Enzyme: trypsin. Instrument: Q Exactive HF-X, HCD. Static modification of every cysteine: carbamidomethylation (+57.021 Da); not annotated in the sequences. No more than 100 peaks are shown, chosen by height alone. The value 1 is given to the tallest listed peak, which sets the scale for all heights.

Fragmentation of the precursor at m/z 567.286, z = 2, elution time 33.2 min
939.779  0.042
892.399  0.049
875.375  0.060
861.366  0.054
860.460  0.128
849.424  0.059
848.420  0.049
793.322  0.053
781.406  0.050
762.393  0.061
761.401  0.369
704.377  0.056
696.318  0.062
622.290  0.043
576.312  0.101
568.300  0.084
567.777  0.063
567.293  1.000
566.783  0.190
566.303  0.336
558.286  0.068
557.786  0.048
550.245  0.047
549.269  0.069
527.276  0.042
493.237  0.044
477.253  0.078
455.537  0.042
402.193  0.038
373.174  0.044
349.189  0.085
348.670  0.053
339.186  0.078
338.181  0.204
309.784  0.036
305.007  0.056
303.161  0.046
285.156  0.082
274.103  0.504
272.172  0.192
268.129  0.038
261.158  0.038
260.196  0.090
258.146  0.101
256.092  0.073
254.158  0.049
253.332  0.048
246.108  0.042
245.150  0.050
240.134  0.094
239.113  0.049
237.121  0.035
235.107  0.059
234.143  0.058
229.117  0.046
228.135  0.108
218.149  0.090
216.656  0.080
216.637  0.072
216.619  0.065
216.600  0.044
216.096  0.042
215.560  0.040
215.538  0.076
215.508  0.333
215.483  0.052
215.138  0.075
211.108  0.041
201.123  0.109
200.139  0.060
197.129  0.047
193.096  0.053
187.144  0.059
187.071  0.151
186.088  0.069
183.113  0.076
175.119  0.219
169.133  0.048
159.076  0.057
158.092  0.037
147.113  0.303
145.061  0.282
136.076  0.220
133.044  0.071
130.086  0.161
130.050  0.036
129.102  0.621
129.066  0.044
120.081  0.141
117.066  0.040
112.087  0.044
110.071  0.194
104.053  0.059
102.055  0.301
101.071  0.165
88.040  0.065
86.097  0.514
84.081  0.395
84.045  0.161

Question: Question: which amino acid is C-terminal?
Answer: Lysine [K].

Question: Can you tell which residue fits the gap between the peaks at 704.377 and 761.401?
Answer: The gap is 57.024, which matches glycine (G), residue mass 57.021.

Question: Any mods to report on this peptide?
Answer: No.

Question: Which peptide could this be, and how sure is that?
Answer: SGEVGQVQMAK [99%]

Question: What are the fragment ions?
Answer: imm. E-H2O at 84.045 | imm. K-NH3 at 84.081 | imm. Q at 101.071 | imm. E at 102.055 | imm. M at 104.053 | a2 at 117.066 | y1-H2O at 129.102 | y1-NH3 at 130.086 | b2 at 145.061 | y1 at 147.113 | y2-H2O at 200.139 | y2-NH3 at 201.123 | y2 at 218.149 | a3 at 246.108 | b3-H2O at 256.092 | b3 at 274.103 | internal VGQ at 285.156 | y3 at 349.189 | b4 at 373.174 | y4 at 477.253 | p-H2O^2 at 558.286 | y5 at 576.312 | y6 at 704.377 | y7 at 761.401 | y8 at 860.460

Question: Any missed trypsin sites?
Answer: Missed sites: 0.